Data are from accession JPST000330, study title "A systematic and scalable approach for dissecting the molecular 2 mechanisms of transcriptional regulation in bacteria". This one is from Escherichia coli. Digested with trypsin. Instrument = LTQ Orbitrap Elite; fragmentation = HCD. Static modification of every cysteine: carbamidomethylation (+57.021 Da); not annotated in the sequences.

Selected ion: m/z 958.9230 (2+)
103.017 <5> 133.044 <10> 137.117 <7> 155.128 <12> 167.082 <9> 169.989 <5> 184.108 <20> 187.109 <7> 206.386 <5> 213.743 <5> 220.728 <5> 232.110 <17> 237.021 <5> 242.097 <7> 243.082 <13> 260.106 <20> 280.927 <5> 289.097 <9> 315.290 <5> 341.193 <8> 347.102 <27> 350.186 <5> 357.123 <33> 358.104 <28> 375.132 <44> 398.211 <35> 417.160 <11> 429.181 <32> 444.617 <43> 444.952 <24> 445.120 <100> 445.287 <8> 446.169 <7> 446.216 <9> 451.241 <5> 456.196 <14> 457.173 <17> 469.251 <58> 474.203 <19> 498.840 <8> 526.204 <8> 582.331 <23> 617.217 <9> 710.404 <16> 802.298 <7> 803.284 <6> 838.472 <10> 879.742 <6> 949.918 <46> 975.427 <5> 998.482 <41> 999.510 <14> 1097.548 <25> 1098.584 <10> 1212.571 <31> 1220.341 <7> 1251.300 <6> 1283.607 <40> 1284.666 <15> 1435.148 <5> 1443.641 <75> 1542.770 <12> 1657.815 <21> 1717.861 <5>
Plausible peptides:
1) QMDVCADVCQQIAGGEK[Label:13C(6)15N(2)], 99%
Modified residues: a heavy SILAC label on K17
Calculated monoisotopic mass: 1915.8318 Da
Precursor mass error: -0.2 ppm
Source protein: Phospho-2-dehydro-3-deoxyheptonate aldolase, Phe-sensitive (aroG, P0AB92)
Position in protein: 278-294
Protein's organism: Escherichia coli
Residues whose order the peaks leave open: Q1-M2, C9-Q10, G15-E16
Labelled peaks: 133.04 immonium C(cam) | 137.12 y1-H2O | 155.13 y1 | 232.11 a2 | 242.10 b2-H2O | 243.08 b2-NH3 | 260.11 b2 | 289.10 int(CQ) | 341.19 y3 | 347.10 int(CAD) | 357.12 b3-H2O | 358.10 b3-NH3 | 375.13 b3 | 398.21 y4 | 446.17 int(DVCA) | 451.24 y5-H2O | 456.20 b4-H2O | 457.17 b4-NH3 | 469.25 y5 | 474.20 b4 | 582.33 y6 | 710.40 y7 | 802.30 b7-H2O | 803.28 b7-NH3 | 949.92 prec-H2O 2+ | 998.48 y9 | 1097.55 y10 | 1212.57 y11 | 1283.61 y12 | 1443.64 y13